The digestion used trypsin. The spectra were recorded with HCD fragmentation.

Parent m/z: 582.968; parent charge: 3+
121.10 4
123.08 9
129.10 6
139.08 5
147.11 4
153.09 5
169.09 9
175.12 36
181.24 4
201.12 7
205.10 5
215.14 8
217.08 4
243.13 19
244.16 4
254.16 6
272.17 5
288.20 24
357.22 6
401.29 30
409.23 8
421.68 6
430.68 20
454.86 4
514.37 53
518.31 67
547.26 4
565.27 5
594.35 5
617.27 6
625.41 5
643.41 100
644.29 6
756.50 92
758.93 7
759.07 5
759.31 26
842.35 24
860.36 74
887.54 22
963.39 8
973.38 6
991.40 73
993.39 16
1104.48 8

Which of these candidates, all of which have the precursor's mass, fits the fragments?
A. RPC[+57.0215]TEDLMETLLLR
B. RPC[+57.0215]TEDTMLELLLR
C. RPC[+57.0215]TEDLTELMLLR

Answer: B

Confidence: near certain, 99%
Interpreted peaks: y1 175.12; internal-LE-CO 215.14; internal-DT 217.08; internal-LE 243.13; b2 254.16; y2 288.20; y3 401.29; b7-H2O^2 421.68; b7^2 430.68; y4 514.37; b10^2 617.27; y5-H2O 625.41; y5 643.41; b5 644.29; y6 756.50; b6 759.31; b7-H2O 842.35; b7 860.36; y7 887.54; b8-H2O 973.38; b8 991.40; b9 1104.48